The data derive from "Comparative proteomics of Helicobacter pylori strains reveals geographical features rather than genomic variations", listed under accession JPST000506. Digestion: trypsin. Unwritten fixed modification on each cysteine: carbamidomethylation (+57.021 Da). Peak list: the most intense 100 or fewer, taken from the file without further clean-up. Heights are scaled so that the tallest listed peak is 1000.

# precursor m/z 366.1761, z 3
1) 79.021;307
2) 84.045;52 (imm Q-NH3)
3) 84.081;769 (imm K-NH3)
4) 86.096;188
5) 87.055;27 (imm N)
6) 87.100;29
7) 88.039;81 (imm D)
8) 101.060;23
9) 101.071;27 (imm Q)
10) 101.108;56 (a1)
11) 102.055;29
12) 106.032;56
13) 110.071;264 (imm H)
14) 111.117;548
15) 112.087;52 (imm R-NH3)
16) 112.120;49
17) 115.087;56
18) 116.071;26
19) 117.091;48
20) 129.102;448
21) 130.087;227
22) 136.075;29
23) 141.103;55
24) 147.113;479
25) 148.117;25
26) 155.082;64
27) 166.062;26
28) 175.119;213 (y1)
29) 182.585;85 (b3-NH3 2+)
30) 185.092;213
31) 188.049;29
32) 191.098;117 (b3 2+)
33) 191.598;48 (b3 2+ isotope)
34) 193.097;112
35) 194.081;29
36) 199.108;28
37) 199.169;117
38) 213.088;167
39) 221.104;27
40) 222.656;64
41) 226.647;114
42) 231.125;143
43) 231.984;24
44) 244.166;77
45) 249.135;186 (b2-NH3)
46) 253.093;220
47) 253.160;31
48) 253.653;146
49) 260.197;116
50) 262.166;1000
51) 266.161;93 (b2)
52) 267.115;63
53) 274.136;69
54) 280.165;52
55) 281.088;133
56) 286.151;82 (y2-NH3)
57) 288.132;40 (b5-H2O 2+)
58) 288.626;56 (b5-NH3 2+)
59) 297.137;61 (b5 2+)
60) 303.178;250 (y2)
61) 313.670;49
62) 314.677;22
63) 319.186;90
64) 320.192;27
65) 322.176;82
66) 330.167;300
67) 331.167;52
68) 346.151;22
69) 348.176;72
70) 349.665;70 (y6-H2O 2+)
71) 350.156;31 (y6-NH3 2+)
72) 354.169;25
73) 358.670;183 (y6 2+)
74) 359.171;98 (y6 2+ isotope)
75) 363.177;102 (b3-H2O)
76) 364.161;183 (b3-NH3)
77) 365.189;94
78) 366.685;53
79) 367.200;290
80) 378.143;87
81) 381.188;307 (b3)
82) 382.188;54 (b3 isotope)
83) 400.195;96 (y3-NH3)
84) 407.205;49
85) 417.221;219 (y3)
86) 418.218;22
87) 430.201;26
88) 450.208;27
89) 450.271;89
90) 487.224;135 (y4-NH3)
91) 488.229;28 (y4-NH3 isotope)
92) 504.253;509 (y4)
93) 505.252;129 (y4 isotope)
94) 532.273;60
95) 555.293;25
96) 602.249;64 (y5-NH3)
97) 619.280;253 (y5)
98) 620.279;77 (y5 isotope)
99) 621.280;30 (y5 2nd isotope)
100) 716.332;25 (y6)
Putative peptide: KHDPDSNQR (99%)
Modifications: none; Precursor mass error: +0.7 ppm; Matched intensity: 42%; Precursor neutral mass: 1095.506 Da; Residues the ladder does not order: K1-H2